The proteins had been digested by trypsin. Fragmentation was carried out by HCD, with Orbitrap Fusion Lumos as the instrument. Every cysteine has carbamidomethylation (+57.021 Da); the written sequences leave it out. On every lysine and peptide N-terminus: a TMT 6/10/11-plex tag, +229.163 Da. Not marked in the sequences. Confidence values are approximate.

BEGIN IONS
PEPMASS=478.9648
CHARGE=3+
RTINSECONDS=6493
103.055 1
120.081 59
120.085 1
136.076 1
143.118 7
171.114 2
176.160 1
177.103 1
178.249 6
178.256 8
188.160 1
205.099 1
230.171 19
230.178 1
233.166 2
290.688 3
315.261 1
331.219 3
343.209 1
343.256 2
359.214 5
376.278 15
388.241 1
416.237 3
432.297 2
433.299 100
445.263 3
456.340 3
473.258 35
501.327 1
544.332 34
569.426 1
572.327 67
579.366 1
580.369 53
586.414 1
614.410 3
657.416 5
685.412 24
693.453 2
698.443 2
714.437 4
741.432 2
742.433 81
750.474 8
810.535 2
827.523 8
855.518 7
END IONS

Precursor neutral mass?
The neutral mass is 1433.873 Da, from (m/z − 1.00728) × 3.

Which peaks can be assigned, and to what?
376.28 y1
433.30 y2
580.37 y3
290.69 y3^2
693.45 y4
750.47 y5
359.21 b1
416.24 b2
473.26 b3
572.33 b4
685.41 b5
742.43 b6
855.52 b7
331.22 a1
388.24 a2
445.26 a3
544.33 a4
657.42 a5
714.44 a6
827.52 a7
143.12 internal LG-CO
171.11 internal LG
177.10 internal FG-CO
205.10 internal FG
120.08 immonium F
230.17 cleaved tag

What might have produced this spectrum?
{"EGGVLGLFGK": 0.99}

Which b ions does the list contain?
b1, b2, b3, b4, b5, b6 and b7.

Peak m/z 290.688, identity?
Assignment for m/z 290.688: y3^2, i.e. the last 3 residues (FGK), charge 2+.

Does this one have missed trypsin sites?
Zero.

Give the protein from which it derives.
Flagellar biosynthesis protein FlhF (Dhaf_4133, B8FTQ0), residues 36 to 45.